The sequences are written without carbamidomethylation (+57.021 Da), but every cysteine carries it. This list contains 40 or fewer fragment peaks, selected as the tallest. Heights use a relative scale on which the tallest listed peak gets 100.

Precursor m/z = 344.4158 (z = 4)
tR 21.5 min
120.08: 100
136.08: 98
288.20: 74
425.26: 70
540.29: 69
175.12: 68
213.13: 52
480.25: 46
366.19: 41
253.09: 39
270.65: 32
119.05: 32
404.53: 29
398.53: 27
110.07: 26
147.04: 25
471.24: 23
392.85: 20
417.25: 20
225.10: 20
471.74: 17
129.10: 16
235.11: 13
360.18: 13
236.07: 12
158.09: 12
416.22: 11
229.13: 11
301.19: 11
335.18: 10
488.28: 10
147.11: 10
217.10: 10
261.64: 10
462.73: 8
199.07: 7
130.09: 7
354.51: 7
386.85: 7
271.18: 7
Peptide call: YDHQREQ[+0.9840]ELR - 0.80; alternatively YDHQ[+0.9840]REQELR - 0.15
Protein match: Calponin-1 (CNN1, P51911)
Protein positions: 26-35
Observed mass: 1373.634 Da
Peaks accounted for for the leading candidate: 136.08 immonium Y, 288.20 y2, 175.12 y1, 480.25 y7 2+, 366.19 y8 3+, 253.09 int. DH, 404.53 y9 3+, 110.07 immonium H, 471.24 y7-H2O 2+, 417.25 y3, 225.10 int. DH-CO, 471.74 y7-NH3 2+, 158.09 y1-NH3, 416.22 y6 2+, 271.18 y2-NH3

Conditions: Biological source: Homo sapiens. The sample: clinical group: histologically normal; time: adult; material: urinary bladder; extract: SDS-PAGE gel protein fractionation; method: gel fractionation, LTQ Orbitrap Elite; fraction: 17. Enzyme: trypsin. Fragmented using HCD.